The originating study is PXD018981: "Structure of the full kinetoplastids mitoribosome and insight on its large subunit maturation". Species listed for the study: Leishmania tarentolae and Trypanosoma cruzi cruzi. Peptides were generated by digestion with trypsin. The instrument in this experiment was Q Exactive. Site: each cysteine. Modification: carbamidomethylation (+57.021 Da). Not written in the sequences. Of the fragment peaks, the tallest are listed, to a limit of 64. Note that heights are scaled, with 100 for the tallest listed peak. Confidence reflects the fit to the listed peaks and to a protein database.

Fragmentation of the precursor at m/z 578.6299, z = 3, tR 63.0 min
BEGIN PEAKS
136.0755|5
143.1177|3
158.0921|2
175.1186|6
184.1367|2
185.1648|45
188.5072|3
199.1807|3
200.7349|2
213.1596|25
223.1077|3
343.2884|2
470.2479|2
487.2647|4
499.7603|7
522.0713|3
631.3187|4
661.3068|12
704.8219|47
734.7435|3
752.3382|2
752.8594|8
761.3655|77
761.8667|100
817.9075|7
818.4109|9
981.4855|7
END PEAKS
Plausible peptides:
- VIISYCPNRGSPNTR	0.99
Modifications: only the fixed ones; Chemical formula: C73H120N24O23S; Calculated monoisotopic mass: 1732.8679 Da; Mass error: -0.0 ppm; Explained intensity: 93%; Cleavages seen: 8 of 14; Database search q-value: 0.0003; Measured neutral mass: 1732.868 Da
Peak labels:
| m/z | ion |
|---|---|
| 761.8667 | y13²⁺ 13C |
| 761.3655 | y13²⁺ |
| 704.8219 | y12²⁺ |
| 185.1648 | a2 |
| 213.1596 | b2 |
| 661.3068 | y11²⁺ |
| 818.4109 | y14²⁺ 13C |
| 752.8594 | y13-NH3²⁺ |
| 499.7603 | y9²⁺ |
| 981.4855 | y9-NH3 |
| 817.9075 | y14²⁺ |
| 175.1186 | y1 |
| 136.0755 | imm Y |
| 631.3187 | y6 |
| 487.2647 | y4 |
| 158.0921 | y1-NH3 |